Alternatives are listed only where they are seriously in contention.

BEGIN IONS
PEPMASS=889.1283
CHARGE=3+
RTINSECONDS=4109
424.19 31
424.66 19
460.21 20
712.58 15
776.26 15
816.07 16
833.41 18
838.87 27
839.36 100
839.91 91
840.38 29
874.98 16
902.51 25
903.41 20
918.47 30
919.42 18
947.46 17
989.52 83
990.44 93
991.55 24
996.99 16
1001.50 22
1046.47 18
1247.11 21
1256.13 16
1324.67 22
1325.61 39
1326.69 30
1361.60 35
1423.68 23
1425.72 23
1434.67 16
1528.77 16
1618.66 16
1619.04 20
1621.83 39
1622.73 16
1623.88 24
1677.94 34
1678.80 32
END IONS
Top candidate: [+304.2071]-AAAEEAAAPGVVGEHVEVVVEGDR, probability 0.90
Mods: a TMTpro tag on the N-terminus | Molecular formula: C108[13C]7H186N30[15N]2O40 | Monoisotopic mass: 2664.3680 Da | Intensity explained: 38% | Cleavages seen: 11 of 23 | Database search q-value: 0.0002 | Species: Streptomyces formicae | Residues the ladder does not order: A1-E5, P9-V11, G13-H15, V20-R24
Marked peaks: 424.19 (b6²⁺); 712.58 (y13²⁺); 776.26 (b5); 833.41 (b15²⁺); 839.36 (y16²⁺); 902.51 (y8); 918.47 (b7); 919.42 (b7 isotope); 947.46 (b17²⁺); 989.52 (b8); 996.99 (b18²⁺); 1001.50 (y9); 1046.47 (b19²⁺); 1324.67 (y12); 1423.68 (y13)

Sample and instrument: The sample originates from Streptomyces formicae. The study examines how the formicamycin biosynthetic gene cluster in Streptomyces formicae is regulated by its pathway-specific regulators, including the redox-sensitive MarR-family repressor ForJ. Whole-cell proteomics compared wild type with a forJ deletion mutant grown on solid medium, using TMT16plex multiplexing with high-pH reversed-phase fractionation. Sample details: material: whole-cell biomass; medium: SFM agar; time: 5 days growth. Digestion of the proteins employed trypsin. Which instrument and fragmentation? Orbitrap Eclipse and CID. The fragment scans are low resolution (about ±0.5 m/z).